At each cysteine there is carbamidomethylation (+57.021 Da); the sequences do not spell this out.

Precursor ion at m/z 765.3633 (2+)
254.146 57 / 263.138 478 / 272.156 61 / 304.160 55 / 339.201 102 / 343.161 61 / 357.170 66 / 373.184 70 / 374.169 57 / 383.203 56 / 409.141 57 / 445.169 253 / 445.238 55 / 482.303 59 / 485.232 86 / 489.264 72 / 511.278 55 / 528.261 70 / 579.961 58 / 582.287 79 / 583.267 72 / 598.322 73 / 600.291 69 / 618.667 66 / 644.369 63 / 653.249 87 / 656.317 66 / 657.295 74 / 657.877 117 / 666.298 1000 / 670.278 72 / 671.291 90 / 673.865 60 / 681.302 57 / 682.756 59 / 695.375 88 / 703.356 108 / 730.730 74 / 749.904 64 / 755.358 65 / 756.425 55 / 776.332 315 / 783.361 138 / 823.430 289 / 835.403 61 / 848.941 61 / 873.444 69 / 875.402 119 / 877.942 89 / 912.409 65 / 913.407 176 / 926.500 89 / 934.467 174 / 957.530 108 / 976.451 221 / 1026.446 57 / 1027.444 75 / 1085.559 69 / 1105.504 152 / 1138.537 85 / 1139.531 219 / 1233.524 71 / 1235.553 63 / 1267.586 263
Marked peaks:
263.138: y2
1085.559: y9
445.169: b5
670.278: b7
783.361: b8
912.409: b9
1026.446: b10
1139.531: b11
1267.586: b12
373.184: y3-H2O
374.169: y3-NH3
653.249: b7-NH3
339.201: internal PQI
485.232: internal QIEN
582.287: internal PQIEN
695.375: internal PQIENI
Sequence: GQDGSPQIENIQPF 0.99
PTMs: none
Precursor error: -2.4 ppm
Intensity explained: 29%
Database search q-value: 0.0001
Species: Homo sapiens
Observed mass: 1528.712 Da
Residues whose order the peaks leave open: G1-S5, P6-Q7, P13-F14

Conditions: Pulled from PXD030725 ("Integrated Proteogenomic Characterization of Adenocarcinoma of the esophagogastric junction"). The sample is from Homo sapiens. Recorded for this sample: material: esophagogastric junction tissue. The protein sample was treated with trypsin for digestion. The peptides were measured on autoflex.